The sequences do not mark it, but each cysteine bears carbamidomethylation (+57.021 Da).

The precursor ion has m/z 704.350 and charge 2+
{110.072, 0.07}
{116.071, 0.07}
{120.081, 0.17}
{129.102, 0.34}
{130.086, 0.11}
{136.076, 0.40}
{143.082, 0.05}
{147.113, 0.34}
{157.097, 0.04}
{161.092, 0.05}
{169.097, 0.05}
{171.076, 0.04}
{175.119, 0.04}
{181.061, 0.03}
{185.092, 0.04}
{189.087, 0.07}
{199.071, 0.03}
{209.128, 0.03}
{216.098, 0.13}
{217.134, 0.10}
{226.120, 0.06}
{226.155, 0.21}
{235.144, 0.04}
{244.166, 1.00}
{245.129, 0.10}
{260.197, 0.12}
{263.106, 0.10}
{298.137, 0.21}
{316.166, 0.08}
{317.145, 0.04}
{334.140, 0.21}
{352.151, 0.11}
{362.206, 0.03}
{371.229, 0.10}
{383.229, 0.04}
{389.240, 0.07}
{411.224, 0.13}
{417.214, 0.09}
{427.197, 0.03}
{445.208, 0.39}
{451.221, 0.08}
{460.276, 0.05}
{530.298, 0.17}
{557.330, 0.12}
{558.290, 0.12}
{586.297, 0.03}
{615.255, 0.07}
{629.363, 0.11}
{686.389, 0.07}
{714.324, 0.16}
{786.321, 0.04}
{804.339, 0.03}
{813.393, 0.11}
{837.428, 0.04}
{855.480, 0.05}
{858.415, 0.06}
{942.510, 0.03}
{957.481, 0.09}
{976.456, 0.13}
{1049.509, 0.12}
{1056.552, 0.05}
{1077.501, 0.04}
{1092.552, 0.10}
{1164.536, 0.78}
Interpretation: STYVVMRPDDPK
Estimated confidence: 0.99
Formula: C61H98N16O20S | Calculated monoisotopic mass: 1406.6864 Da | Matched intensity: 52% | Source protein: SFRICE_025892 (LOC118262430, A0A2H1VKS4) | Protein positions: 56-67 | Precursor neutral mass: 1406.685 Da
Peak identities: 244.166 y2; 1164.536 b10; 136.076 immonium Y; 147.113 y1; 129.102 y1-H2O; 334.140 b3-H2O; 226.155 y2-H2O; 1049.509 b9; 352.151 b3; 130.086 y1-NH3; 957.481 y8; 451.221 b4; 189.087 b2; 858.415 y7; 1056.552 y9; 161.092 a2; 837.428 b7; 171.076 b2-H2O; 362.206 internal YVV

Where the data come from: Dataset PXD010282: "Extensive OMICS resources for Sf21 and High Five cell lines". Organisms in this study: Spodoptera frugiperda and Trichoplusia ni. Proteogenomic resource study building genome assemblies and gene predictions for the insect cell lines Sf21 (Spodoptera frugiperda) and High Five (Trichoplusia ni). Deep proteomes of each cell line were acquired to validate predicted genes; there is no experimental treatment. The sample: strain: Sf21; material: cells; extract: tryptic peptides, high pH reversed-phase prefractionated; method: MaxQuant Andromeda peak list, HCD FTMS. Cleaved with trypsin. Where isotope peaks gave a fragment's charge, it was converted to its singly charged m/z.